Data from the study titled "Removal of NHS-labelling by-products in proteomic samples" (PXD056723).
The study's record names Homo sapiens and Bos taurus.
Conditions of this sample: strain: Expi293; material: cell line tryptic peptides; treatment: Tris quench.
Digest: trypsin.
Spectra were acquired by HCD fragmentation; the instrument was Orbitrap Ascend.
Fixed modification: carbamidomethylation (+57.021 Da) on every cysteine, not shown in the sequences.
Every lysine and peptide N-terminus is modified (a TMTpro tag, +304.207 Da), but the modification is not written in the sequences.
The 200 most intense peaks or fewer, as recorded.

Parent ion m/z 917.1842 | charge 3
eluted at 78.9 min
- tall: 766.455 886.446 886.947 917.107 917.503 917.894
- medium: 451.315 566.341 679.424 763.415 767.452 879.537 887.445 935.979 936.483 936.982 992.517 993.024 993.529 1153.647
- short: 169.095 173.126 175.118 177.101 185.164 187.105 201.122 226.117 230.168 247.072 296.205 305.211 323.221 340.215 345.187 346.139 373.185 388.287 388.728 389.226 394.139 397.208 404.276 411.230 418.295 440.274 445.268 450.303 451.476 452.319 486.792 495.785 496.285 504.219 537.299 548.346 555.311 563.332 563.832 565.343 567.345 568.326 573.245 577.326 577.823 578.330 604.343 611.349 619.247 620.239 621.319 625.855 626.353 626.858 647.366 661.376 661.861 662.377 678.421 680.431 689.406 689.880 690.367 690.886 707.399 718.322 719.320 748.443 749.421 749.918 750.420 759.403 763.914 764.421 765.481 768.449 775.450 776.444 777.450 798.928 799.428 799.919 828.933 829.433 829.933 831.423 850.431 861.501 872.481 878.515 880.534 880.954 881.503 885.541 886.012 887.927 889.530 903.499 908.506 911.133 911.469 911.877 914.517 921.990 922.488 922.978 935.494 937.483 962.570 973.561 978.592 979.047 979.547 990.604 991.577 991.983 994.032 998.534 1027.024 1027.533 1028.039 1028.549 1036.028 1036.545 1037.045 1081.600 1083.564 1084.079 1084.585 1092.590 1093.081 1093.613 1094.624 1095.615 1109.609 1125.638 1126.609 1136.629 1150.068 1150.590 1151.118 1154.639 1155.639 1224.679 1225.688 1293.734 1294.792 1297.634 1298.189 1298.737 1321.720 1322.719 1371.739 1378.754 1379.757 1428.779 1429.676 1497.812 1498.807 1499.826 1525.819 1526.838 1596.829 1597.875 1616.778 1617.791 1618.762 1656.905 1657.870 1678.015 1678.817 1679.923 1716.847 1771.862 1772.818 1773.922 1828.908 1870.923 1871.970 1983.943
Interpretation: VRTDITYPAGFM[Oxidation]DVISIVK (confidence 99%)
PTMs: oxidation on M12
Molecular formula: C113[13C]14H207N25[15N]4O35S
Monoisotopic mass: 2748.5381 Da
Precursor mass error: -2.7 ppm
Cleavages seen: 10 of 18
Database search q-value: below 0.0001
Protein match: 40S ribosomal protein S4 (A0AAA9SFF4)
Position in protein: 76-94
Precursor neutral mass: 2748.531 Da
Residues whose order the peaks leave open: R2-D4, M12-V18
Peak identities: 451.315 (y1) | 1428.779 (y10) | 404.276 (b1) | 776.444 (b4) | 388.728 (b4²⁺) | 889.530 (b5) | 445.268 (b5²⁺) | 990.604 (b6) | 495.785 (b6²⁺) | 1153.647 (b7) | 577.326 (b7²⁺) | 625.855 (b8²⁺) | 1321.720 (b9) | 661.376 (b9²⁺) | 1378.754 (b10) | 689.880 (b10²⁺) | 1525.819 (b11) | 763.415 (b11²⁺) | 604.343 (y8-NH3²⁺) | 921.990 (y14-H2O²⁺) | 979.047 (y15-NH3²⁺) | 1036.545 (y16-NH3²⁺) | 973.561 (b6-NH3) | 486.792 (b6-H2O²⁺) | 1136.629 (b7-NH3) | 568.326 (b7-H2O²⁺) | 1293.734 (a9) | 226.117 (int. PAG) | 373.185 (int. PAGF) | 305.211 (cleaved tag) | 389.226 (b4²⁺+i) | 452.319 (y1+i) | 496.285 (b6²⁺+i) | 577.823 (b7²⁺+i) | 578.330 (b7²⁺+2i) | 626.353 (b8²⁺+i) | 626.858 (b8²⁺+2i) | 763.914 (b11²⁺+i) | 764.421 (b11²⁺+2i) | 777.450 (b4+i) | 922.488 (y14-H2O²⁺+i) | 1037.045 (y16-NH3²⁺+i) | 1322.719 (b9+i) | 1379.757 (b10+i)